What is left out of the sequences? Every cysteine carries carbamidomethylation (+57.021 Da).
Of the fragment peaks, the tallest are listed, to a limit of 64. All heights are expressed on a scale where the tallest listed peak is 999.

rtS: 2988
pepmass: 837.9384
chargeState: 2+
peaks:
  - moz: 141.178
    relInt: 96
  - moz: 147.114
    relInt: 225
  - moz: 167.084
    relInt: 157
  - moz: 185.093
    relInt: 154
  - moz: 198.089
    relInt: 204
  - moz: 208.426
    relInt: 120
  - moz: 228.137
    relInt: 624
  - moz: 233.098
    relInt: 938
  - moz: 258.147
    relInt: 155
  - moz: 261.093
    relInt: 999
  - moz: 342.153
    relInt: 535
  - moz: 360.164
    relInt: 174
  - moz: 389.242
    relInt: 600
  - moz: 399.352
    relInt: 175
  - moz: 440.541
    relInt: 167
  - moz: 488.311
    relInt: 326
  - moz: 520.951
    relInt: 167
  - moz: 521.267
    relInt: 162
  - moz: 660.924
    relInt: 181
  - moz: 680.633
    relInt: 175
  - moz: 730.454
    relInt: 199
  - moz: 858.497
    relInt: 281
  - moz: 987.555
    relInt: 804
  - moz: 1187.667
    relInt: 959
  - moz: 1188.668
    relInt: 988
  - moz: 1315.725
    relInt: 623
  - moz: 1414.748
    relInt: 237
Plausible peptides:
1. EMVQSLEQQ(deam)LVLEK - 0.80
2. EMVQSLEQ(deam)QLVLEK - 0.15
The fragments leave the site open.
Source protein: Forkhead box protein P3 (FOXP3, Q9BZS1); Organism: Homo sapiens
What each peak is for the leading candidate:
m/z 147.114: y_1
m/z 228.137: int VQ
m/z 233.098: a_2
m/z 258.147: y_2-H2O
m/z 261.093: b_2
m/z 342.153: b_3-H2O
m/z 360.164: b_3
m/z 389.242: y_3
m/z 488.311: y_4
m/z 858.497: y_7
m/z 987.555: y_8
m/z 1187.667: y_10
m/z 1188.668: y_10 isotope
m/z 1315.725: y_11

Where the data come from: The sample was prepared from Homo sapiens. The proteins underwent trypsin digestion. These are HCD spectra.